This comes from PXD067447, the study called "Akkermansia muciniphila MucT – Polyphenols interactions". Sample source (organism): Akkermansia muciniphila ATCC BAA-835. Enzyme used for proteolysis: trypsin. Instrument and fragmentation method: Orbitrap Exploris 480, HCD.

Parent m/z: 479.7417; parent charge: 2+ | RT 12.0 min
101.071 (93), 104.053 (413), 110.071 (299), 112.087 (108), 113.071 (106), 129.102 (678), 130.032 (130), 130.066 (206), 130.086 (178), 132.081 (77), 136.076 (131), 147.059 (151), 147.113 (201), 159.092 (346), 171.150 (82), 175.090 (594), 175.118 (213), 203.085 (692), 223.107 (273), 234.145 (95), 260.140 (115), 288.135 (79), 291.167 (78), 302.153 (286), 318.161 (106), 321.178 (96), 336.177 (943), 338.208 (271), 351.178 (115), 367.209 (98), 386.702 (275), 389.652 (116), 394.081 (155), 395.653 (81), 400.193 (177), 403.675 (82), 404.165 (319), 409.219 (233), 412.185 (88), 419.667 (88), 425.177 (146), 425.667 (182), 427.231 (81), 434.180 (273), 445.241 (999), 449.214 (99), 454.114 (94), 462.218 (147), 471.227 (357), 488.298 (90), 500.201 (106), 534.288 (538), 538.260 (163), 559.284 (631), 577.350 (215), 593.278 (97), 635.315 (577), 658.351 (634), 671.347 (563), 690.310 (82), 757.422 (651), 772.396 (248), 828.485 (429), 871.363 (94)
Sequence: WTHGGVSSK
Chance of being right: 0.99
Modifications: none
Molecular formula: C42H63N13O13
Calculated monoisotopic mass: 957.4668 Da
Explained intensity: 31%
Bonds covered: 6 of 8
Measured neutral mass: 957.469 Da
Order taken from the database: G4-V6
Peak identities: imm H 110.071, y1-H2O 129.102, y1-NH3 130.086, y1 147.113, imm W 159.092, y2 234.145, a2 260.140, b2 288.135, y3 321.178, y7^2 336.177, internal HGGV 351.178, y8^2 386.702, precursor-NH3^2 471.227, y6 534.288, y7 671.347, y8 772.396